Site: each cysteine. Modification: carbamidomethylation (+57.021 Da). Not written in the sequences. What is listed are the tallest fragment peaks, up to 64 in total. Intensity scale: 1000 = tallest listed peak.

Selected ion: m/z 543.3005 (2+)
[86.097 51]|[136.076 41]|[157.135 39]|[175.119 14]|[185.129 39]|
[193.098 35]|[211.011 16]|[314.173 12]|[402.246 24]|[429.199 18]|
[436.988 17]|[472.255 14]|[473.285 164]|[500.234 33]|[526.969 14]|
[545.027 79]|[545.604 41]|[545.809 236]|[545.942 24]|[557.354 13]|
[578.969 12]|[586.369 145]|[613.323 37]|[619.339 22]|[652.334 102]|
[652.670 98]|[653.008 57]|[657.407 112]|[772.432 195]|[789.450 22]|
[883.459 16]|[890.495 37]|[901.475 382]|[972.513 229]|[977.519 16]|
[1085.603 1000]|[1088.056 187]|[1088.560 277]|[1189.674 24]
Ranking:
  IAEDAIANIR (50%)
  IAEDAIAQVR (40%)
Measured neutral mass: 1084.586 Da
Peaks accounted for (best match): 175.119: y1 | 402.246: y3 | 473.285: y4 | 586.369: y5 | 657.407: y6 | 772.432: y7 | 901.475: y8 | 972.513: y9 | 185.129: b2 | 314.173: b3 | 429.199: b4 | 500.234: b5 | 613.323: b6 | 883.459: y8-H2O | 157.135: a2 | 1085.603: precursor | 86.097: imm L/I

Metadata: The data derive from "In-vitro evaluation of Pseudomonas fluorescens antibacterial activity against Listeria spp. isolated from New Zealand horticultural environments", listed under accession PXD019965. Organism(s): Pseudomonas fluorescens. The digesting enzyme was trypsin. The mass spectrometer was TripleTOF 6600.